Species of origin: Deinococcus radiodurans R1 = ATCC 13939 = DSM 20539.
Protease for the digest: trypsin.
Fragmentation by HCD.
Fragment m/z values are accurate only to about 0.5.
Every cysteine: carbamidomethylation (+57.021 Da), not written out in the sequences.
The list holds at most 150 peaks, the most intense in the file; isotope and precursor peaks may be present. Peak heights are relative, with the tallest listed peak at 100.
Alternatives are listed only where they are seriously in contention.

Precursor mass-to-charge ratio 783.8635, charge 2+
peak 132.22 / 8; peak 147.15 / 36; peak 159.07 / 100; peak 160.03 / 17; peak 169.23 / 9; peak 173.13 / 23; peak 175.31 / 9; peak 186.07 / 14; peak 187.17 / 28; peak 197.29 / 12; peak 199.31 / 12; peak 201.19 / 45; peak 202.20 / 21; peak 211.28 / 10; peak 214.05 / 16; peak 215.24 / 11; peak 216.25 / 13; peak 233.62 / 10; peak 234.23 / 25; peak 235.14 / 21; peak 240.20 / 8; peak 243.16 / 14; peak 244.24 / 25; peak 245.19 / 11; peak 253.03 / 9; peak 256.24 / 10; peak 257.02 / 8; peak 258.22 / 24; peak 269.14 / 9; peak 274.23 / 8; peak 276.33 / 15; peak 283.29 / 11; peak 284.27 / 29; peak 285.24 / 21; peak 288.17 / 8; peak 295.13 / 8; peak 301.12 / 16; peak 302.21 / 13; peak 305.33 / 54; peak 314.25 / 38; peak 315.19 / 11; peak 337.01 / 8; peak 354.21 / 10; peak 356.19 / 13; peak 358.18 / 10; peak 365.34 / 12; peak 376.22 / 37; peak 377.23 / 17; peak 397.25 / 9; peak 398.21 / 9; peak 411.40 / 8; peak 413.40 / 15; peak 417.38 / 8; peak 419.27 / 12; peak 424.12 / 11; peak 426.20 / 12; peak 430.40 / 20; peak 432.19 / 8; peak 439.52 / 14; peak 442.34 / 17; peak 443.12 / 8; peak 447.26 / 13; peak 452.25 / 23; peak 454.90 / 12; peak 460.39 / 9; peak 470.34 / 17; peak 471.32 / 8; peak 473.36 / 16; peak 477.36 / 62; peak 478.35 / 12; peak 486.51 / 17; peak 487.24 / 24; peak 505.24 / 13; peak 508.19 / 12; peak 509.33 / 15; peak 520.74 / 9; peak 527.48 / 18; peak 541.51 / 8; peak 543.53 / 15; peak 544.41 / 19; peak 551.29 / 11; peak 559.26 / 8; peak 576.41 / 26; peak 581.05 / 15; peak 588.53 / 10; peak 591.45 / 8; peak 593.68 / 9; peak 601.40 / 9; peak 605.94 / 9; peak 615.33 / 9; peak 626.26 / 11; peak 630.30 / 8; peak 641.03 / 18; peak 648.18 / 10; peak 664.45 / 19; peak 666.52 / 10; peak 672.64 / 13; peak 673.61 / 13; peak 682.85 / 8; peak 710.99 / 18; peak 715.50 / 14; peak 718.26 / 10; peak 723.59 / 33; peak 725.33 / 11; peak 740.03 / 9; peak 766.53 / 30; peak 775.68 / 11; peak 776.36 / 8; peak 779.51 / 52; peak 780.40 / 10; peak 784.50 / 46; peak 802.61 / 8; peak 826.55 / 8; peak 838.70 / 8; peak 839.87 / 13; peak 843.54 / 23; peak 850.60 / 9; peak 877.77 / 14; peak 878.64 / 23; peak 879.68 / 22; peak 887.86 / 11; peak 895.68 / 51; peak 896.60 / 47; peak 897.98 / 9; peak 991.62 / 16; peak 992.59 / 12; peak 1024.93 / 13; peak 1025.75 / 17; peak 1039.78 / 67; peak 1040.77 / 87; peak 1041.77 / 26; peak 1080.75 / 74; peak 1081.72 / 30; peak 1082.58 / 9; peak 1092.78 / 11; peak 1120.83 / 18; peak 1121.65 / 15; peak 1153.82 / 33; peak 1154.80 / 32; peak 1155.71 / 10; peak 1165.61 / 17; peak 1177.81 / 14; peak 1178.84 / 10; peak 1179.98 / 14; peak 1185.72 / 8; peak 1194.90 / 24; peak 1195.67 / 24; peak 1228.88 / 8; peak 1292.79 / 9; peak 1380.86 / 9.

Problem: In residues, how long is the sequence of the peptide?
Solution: 15 residues.

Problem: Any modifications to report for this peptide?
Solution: Nope.

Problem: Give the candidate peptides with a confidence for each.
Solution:
- ADWNGQGDFVTAASK (confidence 0.99)

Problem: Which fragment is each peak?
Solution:
| m/z | ion |
|---|---|
| 147.15 | y1 |
| 169.23 | b2-H2O |
| 187.17 | b2 |
| 234.23 | y2 |
| 305.33 | y3 |
| 376.22 | y4 |
| 470.34 | b4-NH3 |
| 477.36 | y5 |
| 478.35 | y5 isotope |
| 487.24 | b4 |
| 544.41 | b5 |
| 576.41 | y6 |
| 723.59 | y7 |
| 838.70 | y8 |
| 895.68 | y9 |
| 991.62 | b9 |
| 992.59 | b9 isotope |
| 1080.75 | y11 |
| 1081.72 | y11 isotope |
| 1380.86 | y13 |

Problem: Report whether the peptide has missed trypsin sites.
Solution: It has none.